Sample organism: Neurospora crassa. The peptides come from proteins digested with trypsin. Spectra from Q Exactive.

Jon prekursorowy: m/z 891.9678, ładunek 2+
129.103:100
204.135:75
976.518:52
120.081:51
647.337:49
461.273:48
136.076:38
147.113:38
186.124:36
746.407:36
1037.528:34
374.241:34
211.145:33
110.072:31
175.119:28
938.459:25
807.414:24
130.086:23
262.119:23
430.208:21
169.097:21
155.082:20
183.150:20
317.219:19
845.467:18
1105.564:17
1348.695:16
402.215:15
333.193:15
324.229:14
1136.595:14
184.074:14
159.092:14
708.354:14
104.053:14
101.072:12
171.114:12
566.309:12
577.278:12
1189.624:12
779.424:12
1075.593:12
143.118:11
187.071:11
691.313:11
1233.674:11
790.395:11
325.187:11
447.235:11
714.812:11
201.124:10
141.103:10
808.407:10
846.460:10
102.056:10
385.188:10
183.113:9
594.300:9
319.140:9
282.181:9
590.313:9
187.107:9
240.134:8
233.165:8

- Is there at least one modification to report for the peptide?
  Modifications to report: none.

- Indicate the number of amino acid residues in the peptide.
  Number of residues: 17.

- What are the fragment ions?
  y1+ +K 147.113; y2+ +G 204.135; y3+ +L 317.219; y4+ +G 374.241; y5+ +S 461.273; y6+ +E 590.313; y7+ +G 647.337; y8+ +V 746.407; y9+ +V 845.467; y10+ +M 976.518; y11+ +V 1075.593; y12+ +N 1189.624; b2+ +KG 186.124; b3+ +F 333.193; b4+ +N 447.235; b5+ +F 594.300; b6+ +N 708.354; b7+ +V 807.414; b8+ +M 938.459; b9+ +V 1037.528; b10+ +V 1136.595; b15++ 790.395; y1-H2O+ 129.103; y1-NH3+ 130.086; y2-NH3+ 187.107; b2-NH3+ 169.097; b4-NH3+ 430.208; b5-NH3+ 577.278; b6-NH3+ 691.313; a5+ 566.309; a7+ 779.424; int. GL-CO 143.118; int. GL 171.114; int. GE 187.071; int. FN 262.119; int. GFN 319.140; imm. E 102.056; imm. M 104.053; imm. F 120.081

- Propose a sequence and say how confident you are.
  KGFNFNVMVVGESGLGK (prob. 0.99)

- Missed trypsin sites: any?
  1 altogether: after K1.

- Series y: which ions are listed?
  y1, y2, y3, y4, y5, y6, y7, y8, y9, y10, y11 and y12.

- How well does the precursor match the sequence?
  The calculated m/z is 891.9640, so the error is +4.3 ppm.